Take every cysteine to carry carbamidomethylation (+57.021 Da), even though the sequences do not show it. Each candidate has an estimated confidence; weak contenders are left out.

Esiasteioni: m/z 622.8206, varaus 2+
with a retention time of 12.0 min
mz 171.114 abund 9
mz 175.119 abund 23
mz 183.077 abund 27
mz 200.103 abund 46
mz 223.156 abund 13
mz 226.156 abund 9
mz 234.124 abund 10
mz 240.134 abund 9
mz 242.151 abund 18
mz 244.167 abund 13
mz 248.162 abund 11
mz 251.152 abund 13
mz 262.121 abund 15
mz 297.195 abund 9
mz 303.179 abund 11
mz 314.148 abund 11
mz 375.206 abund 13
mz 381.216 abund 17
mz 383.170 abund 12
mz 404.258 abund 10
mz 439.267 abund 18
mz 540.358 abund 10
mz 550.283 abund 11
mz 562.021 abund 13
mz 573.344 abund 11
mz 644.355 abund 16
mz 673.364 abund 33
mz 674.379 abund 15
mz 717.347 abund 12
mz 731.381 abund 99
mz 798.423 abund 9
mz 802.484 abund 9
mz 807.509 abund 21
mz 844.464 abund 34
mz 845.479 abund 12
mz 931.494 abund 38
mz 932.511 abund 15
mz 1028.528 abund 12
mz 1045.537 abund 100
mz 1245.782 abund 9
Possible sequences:
1. AQNSISNNIQR, probability 99%
Chemical formula: C49H85N19O19
Calculated mass: 1243.6269 Da
Share of listed intensity explained: 56%
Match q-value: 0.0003
Residues whose order the peaks leave open: A1-Q2, N7-I9
Fragment matches: 175.119 y_1, 303.179 y_2, 644.355 y_5, 731.381 y_6, 844.464 y_7, 931.494 y_8, 1045.537 y_9, 200.103 b_2, 314.148 b_3, 1028.528 y_9-NH3, 183.077 b_2-NH3, 383.170 b_4-H2O, 242.151 IQ internal

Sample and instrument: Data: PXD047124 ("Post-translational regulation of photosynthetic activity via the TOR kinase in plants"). The sample derives from Nicotiana benthamiana. Recorded for this sample: material: leaf; treatment: vehicle (DMSO). Proteolysis: trypsin. For these measurements the instrument was Q Exactive and fragmentation was done by HCD.